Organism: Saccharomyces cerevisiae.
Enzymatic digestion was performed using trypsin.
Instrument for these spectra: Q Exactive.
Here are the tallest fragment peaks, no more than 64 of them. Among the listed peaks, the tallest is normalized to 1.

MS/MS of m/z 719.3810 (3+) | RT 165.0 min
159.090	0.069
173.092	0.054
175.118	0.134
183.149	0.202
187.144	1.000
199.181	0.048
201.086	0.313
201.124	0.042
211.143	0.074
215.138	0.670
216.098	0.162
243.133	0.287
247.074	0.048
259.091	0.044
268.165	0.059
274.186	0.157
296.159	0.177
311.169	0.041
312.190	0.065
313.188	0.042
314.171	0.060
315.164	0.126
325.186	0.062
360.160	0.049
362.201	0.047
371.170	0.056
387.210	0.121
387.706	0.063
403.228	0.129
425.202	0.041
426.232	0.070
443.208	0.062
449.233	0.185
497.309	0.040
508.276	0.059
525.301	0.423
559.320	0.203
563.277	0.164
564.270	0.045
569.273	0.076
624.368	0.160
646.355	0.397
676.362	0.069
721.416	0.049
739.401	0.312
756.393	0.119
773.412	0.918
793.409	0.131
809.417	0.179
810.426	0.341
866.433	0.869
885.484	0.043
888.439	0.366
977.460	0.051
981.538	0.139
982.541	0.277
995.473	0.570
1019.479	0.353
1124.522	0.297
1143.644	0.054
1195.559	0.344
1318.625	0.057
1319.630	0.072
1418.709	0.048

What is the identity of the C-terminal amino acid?
K (lysine).

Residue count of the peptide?
Residues: 20.

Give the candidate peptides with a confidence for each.
TIPITNVVDAIMDPLNSSQK
P(correct): 99%

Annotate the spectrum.
187.144: a(2), 773.412: y(7), 866.433: y(16)++, 215.138: b(2), 525.301: internal PITNV, 888.439: y(8), 1019.479: y(9), 183.149: internal IP-CO, 449.233: y(4), 563.277: y(5), 216.098: internal TN, 624.368: internal PITNVV, 315.164: internal TNV, 387.210: y(7)++, 756.393: y(7)-NH3, 211.143: internal IP, 1319.630: y(12) iso1, 426.232: internal PITN, 676.362: y(6), 312.190: b(3), 325.186: internal PLN, 314.171: internal VVD, 1318.625: y(12), 173.092: y(3)-NH3++, 360.160: internal IMD, 721.416: b(7)-H2O, 247.074: internal MD, 362.201: y(3), 313.188: internal NVV

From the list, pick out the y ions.
y3, y4, y5, y6, y7, y8, y9, y12 and y16.